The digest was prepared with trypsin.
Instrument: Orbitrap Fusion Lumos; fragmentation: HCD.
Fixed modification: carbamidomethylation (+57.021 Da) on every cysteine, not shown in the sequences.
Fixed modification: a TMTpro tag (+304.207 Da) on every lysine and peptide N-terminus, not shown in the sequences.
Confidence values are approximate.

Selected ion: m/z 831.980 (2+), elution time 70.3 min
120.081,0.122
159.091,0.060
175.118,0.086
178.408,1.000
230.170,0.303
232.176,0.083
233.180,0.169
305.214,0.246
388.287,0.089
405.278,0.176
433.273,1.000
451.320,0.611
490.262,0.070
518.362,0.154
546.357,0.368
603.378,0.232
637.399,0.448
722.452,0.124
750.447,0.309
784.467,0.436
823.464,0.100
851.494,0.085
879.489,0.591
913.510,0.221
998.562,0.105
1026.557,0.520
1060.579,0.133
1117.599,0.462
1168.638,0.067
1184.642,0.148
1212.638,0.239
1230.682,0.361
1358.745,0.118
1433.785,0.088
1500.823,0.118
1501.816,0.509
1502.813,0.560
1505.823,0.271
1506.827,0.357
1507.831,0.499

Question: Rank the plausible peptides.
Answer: QIGFEFWK (prob. 0.99)

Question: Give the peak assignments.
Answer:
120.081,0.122 imm(F)
159.091,0.060 imm(W)
175.118,0.086 ?
178.408,1.000 ?
230.170,0.303 ?
232.176,0.083 ?
233.180,0.169 ?
305.214,0.246 intact tag
388.287,0.089 ?
405.278,0.176 a1
433.273,1.000 b1
451.320,0.611 y1
490.262,0.070 ?
518.362,0.154 a2
546.357,0.368 b2
603.378,0.232 b3
637.399,0.448 y2
722.452,0.124 a4
750.447,0.309 b4
784.467,0.436 y3
823.464,0.100 parent-NH3++
851.494,0.085 a5
879.489,0.591 b5
913.510,0.221 y4
998.562,0.105 a6
1026.557,0.520 b6
1060.579,0.133 y5
1117.599,0.462 y6
1168.638,0.067 ?
1184.642,0.148 a7
1212.638,0.239 b7
1230.682,0.361 y7
1358.745,0.118 ?
1433.785,0.088 ?
1500.823,0.118 ?
1501.816,0.509 ?
1502.813,0.560 ?
1505.823,0.271 ?
1506.827,0.357 ?
1507.831,0.499 ?

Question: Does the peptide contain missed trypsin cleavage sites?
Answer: No missed cleavages.

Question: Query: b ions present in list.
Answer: b1, b2, b3, b4, b5, b6 and b7.

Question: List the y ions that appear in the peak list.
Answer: y1, y2, y3, y4, y5, y6 and y7.